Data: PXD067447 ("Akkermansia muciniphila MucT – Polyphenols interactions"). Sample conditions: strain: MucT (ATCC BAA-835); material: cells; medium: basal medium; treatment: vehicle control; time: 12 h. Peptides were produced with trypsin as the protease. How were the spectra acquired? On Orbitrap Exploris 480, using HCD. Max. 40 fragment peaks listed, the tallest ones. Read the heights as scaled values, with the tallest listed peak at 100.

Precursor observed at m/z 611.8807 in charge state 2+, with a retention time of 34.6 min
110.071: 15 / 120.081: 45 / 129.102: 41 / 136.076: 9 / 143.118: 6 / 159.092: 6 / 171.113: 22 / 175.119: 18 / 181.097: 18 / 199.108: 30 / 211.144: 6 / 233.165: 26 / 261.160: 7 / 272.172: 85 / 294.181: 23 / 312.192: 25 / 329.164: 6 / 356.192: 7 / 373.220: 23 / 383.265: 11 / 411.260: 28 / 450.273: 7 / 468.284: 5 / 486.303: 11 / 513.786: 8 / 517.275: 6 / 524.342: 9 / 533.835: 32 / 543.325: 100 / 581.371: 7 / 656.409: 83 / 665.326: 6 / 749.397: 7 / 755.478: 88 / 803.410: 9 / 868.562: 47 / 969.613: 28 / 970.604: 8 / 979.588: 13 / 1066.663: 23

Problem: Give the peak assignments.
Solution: y1+ +R 175.119; y3+ +PT 373.220; y4+ +I 486.303; y5+ +G 543.325; y6+ +L 656.409; y7+ +V 755.478; y8+ +I 868.562; y9+ +T 969.613; y10+ +P 1066.663; y10++ 533.835; b5+ 468.284; y3-NH3+ 356.192; b5-H2O+ 450.273; a2+ 129.102; LG-CO internal 143.118; LG internal 171.113; PT-H2O internal 181.097; PT internal 199.108; IP internal 211.144; PTI-H2O internal 294.181; PTI internal 312.192; IVLG internal 383.265; VPTI internal 411.260; PTIVL internal 524.342

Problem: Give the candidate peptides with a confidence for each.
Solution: GVPTIVLGIPTR
Assignment confidence: firm, 99%

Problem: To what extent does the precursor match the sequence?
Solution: Theoretical m/z 611.8795; mass error +1.9 ppm.

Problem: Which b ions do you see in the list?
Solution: b5.

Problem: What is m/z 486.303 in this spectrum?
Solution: The ion observed at m/z 486.303 is y4+. It represents the last 4 residues (IPTR), charge 1+.